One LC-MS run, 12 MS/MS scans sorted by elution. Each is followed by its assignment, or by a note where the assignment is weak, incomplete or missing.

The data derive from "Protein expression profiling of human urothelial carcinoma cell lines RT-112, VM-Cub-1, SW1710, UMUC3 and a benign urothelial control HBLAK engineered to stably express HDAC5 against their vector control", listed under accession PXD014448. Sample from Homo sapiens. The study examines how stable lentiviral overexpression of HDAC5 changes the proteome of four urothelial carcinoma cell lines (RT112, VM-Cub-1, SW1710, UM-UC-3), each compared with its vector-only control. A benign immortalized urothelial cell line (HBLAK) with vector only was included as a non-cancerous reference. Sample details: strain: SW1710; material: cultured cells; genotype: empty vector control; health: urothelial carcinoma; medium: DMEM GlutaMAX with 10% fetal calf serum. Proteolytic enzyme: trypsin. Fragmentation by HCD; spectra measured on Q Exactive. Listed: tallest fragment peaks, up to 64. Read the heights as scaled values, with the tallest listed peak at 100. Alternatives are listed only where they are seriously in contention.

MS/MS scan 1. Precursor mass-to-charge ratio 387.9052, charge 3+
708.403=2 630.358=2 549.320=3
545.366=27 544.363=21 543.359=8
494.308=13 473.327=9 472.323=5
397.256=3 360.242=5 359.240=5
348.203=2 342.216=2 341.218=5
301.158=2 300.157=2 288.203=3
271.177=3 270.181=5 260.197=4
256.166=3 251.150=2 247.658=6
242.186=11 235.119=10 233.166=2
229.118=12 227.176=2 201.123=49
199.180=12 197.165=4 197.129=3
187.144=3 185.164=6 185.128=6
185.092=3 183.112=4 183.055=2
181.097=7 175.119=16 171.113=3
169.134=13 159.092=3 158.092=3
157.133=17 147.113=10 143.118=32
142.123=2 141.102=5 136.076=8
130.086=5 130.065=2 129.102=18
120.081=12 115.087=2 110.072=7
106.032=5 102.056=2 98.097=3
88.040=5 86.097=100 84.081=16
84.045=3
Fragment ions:
84.081 immonium K-NH3
86.097 immonium L/I
88.040 immonium D
110.072 immonium H
129.102 y1-H2O
130.086 y1-NH3
143.118 a1
147.113 y1
171.113 b1
242.186 a2
247.658 y4++
260.197 y2
270.181 b2
341.218 b3
348.203 internal-PHI
397.256 y3
494.308 y4
708.403 y6
Match: (cam)-LVAIVDPHIK [moderate, 75%]

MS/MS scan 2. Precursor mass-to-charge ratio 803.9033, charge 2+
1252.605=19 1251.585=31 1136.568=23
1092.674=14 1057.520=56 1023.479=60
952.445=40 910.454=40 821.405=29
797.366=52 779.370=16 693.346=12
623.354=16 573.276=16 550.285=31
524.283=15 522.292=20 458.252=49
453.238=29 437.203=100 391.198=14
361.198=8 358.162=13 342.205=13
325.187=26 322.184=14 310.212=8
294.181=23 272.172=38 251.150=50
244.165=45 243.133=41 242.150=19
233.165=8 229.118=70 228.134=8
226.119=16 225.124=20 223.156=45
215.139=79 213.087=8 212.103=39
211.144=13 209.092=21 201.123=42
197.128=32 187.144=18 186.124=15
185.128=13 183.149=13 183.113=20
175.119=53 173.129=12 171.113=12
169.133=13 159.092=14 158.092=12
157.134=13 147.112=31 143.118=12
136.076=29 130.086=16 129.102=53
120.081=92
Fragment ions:
120.081 immonium F
158.092 y1-NH3
159.092 immonium W
175.119 y1
215.139 a2
225.124 b2-H2O
243.133 b2
322.184 y2
342.205 internal-LLD
453.238 b4-H2O
693.346 y5
821.405 y6
952.445 y7
1023.479 y8
1136.568 y9
1251.585 y10
Match: ELLDLAMQNAWFR [high, 90%]

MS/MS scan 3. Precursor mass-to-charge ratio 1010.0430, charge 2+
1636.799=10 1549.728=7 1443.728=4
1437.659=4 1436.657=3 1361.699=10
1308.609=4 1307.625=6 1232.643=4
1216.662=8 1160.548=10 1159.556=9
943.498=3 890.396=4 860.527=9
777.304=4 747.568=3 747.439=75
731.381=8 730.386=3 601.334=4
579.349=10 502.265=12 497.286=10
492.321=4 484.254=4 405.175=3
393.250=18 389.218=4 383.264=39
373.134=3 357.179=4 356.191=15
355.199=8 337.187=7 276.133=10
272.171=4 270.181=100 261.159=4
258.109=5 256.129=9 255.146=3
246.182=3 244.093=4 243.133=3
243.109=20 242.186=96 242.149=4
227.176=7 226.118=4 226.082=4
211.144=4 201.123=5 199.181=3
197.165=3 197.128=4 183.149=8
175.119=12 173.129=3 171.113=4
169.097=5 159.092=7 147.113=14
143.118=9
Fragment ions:
147.113 y1
169.097 internal-PA
183.149 internal-IP-CO
199.181 internal-LI-CO
211.144 internal-IP
226.082 internal-EN-H2O
227.176 internal-LI
242.186 a2
243.133 internal-EI
244.093 internal-EN
246.182 y2
256.129 internal-PAS
258.109 internal-QE
261.159 internal-IF
270.181 b2
276.133 internal-FQ
355.199 internal-PASV
357.179 internal-NEI
373.134 internal-EEN
383.264 b3
389.218 internal-IFQ
393.250 y3
405.175 internal-FQE
492.321 y4
502.265 internal-PASVF
579.349 y5
601.334 internal-PASVFV
747.439 y7
860.527 y8
1159.556 b9
1232.643 y11
1361.699 y12
1636.799 y14
Match: (cam)-VLIFQEENEIPASVFVK [moderate, 75%]

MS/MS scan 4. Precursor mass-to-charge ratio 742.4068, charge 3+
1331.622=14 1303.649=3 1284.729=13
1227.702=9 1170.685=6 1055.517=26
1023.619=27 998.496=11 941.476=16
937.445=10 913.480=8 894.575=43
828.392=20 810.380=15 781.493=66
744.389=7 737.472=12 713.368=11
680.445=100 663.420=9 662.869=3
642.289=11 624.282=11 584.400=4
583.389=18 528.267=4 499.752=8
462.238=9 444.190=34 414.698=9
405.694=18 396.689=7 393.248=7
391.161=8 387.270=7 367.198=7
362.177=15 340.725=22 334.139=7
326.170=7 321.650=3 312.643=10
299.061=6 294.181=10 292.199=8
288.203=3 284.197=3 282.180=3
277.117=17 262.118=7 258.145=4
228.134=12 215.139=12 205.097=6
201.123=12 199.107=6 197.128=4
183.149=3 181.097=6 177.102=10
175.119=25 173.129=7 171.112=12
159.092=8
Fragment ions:
171.112 internal-LG
173.129 internal-SL-CO
175.119 y1
177.102 internal-GF-CO
181.097 internal-PT(-h2o)
197.128 internal-PV
199.107 internal-TP
201.123 internal-SL
205.097 internal-GF
215.139 internal-IT
228.134 internal-VQ
258.145 internal-SLG
262.118 internal-GGF
277.117 internal-FE
288.203 y2
292.199 y5++
294.181 internal-PPV
334.139 b3
340.725 y6++
367.198 internal-PT(-h2o)VS
387.270 y3
391.161 internal-GGFE
393.248 internal-PPVV
444.190 b4-H2O
583.389 y5
624.282 b6-H2O
642.289 b6
663.420 y6-NH3
680.445 y6
781.493 y7
810.380 b8-H2O
828.392 b8
894.575 y8
913.480 a9
941.476 b9
998.496 b10
1023.619 y9
1055.517 b11
1170.685 y10
1227.702 y11
1284.729 y12
1331.622 b13
Match: M(ox)SVQPT(-h2o)VSLGGFEITPPVVLR [low, 45%] or M(ox)S(-h2o)VQPTVSLGGFEITPPVVLR [very low, 35%]

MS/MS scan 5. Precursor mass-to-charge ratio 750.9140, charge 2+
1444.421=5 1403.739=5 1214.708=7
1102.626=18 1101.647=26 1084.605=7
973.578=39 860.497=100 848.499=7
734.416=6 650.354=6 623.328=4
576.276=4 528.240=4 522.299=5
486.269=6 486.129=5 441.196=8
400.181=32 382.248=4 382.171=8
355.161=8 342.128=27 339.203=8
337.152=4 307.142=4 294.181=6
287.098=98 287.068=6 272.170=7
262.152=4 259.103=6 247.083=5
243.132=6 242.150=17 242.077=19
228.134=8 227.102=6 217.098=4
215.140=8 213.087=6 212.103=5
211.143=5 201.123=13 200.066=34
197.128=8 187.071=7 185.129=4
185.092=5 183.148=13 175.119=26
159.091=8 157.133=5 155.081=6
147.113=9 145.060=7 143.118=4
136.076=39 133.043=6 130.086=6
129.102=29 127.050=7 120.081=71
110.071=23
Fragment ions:
120.081 immonium F
145.060 a1
175.119 y1
183.148 internal-LP-CO
201.123 internal-LS
211.143 internal-LP
228.134 internal-NL
242.150 internal-LQ
259.103 a2
262.152 y2
287.098 b2
339.203 internal-QLP
382.171 b3-H2O
400.181 b3
486.269 internal-PLQF
522.299 y4
528.240 b4
650.354 y5
860.497 y7
973.578 y8
1084.605 y9-NH3
1101.647 y9
1214.708 y10
Match: (cam)-DNLQLPLQFLSR [moderate, 65%]

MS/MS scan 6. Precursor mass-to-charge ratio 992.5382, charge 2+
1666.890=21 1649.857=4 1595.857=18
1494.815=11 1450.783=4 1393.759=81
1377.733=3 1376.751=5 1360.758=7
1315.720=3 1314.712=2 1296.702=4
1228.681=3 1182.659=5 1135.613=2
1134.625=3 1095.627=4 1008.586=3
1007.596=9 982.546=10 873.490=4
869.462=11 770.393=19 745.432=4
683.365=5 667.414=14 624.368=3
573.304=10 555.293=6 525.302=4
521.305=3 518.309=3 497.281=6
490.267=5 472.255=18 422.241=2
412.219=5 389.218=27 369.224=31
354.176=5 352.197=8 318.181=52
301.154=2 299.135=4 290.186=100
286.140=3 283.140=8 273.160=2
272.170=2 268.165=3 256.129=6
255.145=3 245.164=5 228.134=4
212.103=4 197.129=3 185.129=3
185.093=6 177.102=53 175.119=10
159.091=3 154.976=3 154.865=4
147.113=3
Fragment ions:
159.091 immonium W
175.119 y1
177.102 a1
185.129 internal-LA
212.103 internal-PN
255.145 y2-NH3
272.170 y2
290.186 a2
299.135 internal-PNS
318.181 b2
352.197 y3-NH3
369.224 y3
389.218 b3
412.219 internal-PNSL
472.255 b4-H2O
490.267 b4
497.281 y4
525.302 internal-PNSLL
573.304 b5-H2O
624.368 internal-PNSLLV
683.365 y5
770.393 y6
869.462 y7
982.546 y8
1095.627 y9
1182.659 y10
1296.702 y11
1393.759 y12
1494.815 y13
1595.857 y14
1649.857 y15-NH3
1666.890 y15
Match: (cam)-FLATTPNSLLVSWQPPR [moderate, 70%]

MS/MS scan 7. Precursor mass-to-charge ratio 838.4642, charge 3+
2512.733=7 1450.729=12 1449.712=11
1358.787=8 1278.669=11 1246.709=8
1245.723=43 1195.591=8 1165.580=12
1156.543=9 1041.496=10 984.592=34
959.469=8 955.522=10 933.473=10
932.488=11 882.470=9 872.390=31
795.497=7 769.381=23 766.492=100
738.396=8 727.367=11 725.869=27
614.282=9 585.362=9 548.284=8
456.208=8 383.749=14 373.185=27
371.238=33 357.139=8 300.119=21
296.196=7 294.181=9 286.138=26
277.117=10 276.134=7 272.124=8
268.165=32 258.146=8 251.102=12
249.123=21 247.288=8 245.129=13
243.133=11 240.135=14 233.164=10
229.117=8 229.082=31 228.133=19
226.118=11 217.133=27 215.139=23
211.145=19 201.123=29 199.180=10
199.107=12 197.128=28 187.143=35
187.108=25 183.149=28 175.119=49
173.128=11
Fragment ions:
175.119 y1
268.165 b3
371.238 y3
373.185 internal-PFQ
383.749 y6++
766.492 y6
984.592 y8
1245.723 y10
1358.787 y11
Match: GLPFQANAQDIINFFAPLK(cam)PVR [low, 40%]

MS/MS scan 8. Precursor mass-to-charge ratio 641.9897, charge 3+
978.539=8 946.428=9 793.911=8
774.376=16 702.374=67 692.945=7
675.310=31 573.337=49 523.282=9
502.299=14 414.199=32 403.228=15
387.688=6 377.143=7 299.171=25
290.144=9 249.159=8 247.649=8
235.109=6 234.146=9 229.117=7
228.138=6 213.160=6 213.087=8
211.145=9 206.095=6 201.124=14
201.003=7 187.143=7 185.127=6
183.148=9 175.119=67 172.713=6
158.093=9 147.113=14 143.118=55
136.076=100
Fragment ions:
136.076 immonium Y
143.118 a1
158.093 y1-NH3
175.119 y1
201.124 internal-LD-CO
213.160 internal-VL
229.117 internal-LD
290.144 y2
299.171 b2
377.143 internal-DFN
403.228 y3
414.199 b3
502.299 y4
573.337 y5
675.310 b5
702.374 y6
774.376 b6
946.428 b8
Match: (cam)-LQDFNVGDYIEAVLDR [moderate, 70%]

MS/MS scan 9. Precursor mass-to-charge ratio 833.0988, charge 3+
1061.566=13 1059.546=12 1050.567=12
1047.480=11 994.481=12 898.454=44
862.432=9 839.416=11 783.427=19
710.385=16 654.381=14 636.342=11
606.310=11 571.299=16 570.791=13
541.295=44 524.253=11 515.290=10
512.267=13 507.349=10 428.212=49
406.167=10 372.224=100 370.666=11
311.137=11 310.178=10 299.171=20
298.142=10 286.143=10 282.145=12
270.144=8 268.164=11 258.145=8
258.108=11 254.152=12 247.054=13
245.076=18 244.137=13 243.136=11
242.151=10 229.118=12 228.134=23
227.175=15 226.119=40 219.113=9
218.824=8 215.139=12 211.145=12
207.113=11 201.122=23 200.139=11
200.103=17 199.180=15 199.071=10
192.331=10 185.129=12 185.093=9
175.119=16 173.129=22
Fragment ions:
258.145 y2-NH3
282.145 b2-NH3
299.171 b2
372.224 y3
428.212 b3
541.295 b4
571.299 y10-NH3++
654.381 b5
783.427 b6
898.454 b7
1059.546 y9
Match: (cam)-IQEIIEDLEAQVTLEC(cam)AIPQK [low, 40%]

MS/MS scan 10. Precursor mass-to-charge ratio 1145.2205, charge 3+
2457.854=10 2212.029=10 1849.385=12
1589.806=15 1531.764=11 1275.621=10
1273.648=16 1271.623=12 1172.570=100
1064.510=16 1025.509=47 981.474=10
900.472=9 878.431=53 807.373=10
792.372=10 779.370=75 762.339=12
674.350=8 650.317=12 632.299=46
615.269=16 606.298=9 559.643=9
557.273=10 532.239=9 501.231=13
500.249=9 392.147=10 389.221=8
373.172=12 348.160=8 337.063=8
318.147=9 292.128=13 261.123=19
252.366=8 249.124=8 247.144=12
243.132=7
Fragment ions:
247.144 internal-FV
261.123 internal-PY
292.128 b3
318.147 internal-GPY
373.172 y3-NH3
389.221 internal-FVAA
392.147 internal-FED
500.249 y4-H2O
501.231 y4-NH3
557.273 internal-YVFF
615.269 y5-NH3
632.299 y5
762.339 y6-NH3
779.370 y6
878.431 y7
981.474 y16-H2O++
1025.509 y8
1064.510 b10
1172.570 y9
1271.623 y10
1531.764 y12
Match: AGYLSTNTQQFVAAFEDGPYVFFVFNQQDK picked at isotope +2 [high, 90%]
Protein match: Plexin-B2 (PLXNB2, O15031)
Taxon: Homo sapiens

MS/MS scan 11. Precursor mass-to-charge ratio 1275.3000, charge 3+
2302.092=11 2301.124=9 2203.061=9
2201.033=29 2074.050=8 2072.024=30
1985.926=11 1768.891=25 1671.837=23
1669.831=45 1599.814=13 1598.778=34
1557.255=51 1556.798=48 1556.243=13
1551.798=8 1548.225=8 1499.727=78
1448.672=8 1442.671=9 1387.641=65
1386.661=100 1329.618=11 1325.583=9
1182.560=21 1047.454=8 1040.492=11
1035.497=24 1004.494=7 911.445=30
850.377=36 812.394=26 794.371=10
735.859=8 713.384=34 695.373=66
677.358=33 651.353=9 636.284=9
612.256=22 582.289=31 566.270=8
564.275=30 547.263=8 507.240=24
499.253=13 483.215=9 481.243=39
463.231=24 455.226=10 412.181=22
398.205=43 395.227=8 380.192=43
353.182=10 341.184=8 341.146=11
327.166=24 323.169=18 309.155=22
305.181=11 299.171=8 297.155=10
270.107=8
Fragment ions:
270.107 internal-PDG
297.155 internal-GPAA
299.171 a4
305.181 y3
309.155 b4-H2O
327.166 b4
341.146 internal-PDGA
341.184 internal-PAAT
380.192 b5-H2O
398.205 b5
412.181 internal-PDGAA
481.243 b6-H2O
499.253 b6
507.240 y5
582.289 b7-H2O
636.284 y6
695.373 b8-H2O
713.384 b8
850.377 y8
1035.497 y9
1182.560 y10
1329.618 y11
1386.661 y12
1499.727 y13
1556.243 y30++
1598.778 y14
1669.831 y15
1768.891 y16
2072.024 y19
2201.033 y20
Match: TGPAATTLPDGAAAESLVESSEVAVIGFFK(cam)DVESDSAK [low, 40%]

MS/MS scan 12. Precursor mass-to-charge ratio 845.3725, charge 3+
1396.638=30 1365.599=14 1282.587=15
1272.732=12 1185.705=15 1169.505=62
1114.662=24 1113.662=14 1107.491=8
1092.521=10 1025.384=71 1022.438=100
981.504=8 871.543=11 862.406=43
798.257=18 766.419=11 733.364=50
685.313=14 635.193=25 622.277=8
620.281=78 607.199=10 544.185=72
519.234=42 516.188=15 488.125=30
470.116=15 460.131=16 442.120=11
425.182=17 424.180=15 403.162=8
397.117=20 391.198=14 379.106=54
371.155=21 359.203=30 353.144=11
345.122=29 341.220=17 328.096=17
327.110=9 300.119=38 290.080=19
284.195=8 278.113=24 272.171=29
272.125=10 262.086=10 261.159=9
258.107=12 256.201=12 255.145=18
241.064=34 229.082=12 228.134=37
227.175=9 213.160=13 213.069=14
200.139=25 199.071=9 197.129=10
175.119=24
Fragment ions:
175.119 y1
200.139 internal-NL-CO
213.069 a2
227.175 internal-LL
228.134 internal-NL
241.064 b2
255.145 y2-NH3
261.159 internal-LF
262.086 internal-TC(cam)
272.171 y2
278.113 internal-YN
290.080 internal-C(cam)E
327.110 internal-PSC(cam)-H2O
328.096 b3
341.220 internal-NLL
345.122 internal-PSC(cam)
359.203 y3
391.198 internal-YNL
403.162 internal-C(cam)EL
425.182 internal-FYN
460.131 a4
470.116 b4-H2O
488.125 b4
519.234 y4
607.199 a5
620.281 y5
635.193 b5
733.364 y6
798.257 b6
862.406 y7
1022.438 y8
1025.384 b8
1169.505 y9
1282.587 y10
1365.599 b11
1396.638 y11
Match: C(pyrocam)PSC(cam)FYNLLNLFC(cam)ELTC(cam)SPR [moderate, 75%]